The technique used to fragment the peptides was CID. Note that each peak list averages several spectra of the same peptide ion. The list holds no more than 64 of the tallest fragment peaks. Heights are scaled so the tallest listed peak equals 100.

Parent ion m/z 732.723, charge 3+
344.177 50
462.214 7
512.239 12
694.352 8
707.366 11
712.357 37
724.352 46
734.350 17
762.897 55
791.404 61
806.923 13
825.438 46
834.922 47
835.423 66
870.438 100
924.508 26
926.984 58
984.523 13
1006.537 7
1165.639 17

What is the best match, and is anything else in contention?
TELIASGPFDQLVLHLEDAK, confident

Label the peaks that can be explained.
344.177 is b3, 462.214 is y4, 694.352 is y6-H2O, 712.357 is y6, 762.897 is y13(2+), 791.404 is y14(2+), 825.438 is y7, 834.922 is y15(2+), 835.423 is y15(2+) 13C, 870.438 is y16(2+), 924.508 is y8, 926.984 is y17(2+), 1165.639 is y10

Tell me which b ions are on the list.
b3.

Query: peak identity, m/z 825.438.
Assignment for m/z 825.438: y7, i.e. the last 7 residues (LHLEDAK), charge 1+.

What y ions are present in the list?
y4, y6, y7, y8, y10, y13, y14, y15, y16 and y17.

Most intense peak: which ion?
Identity of m/z 870.438: y16(2+) - the last 16 residues (ASGPFDQLVLHLEDAK), charge 2+.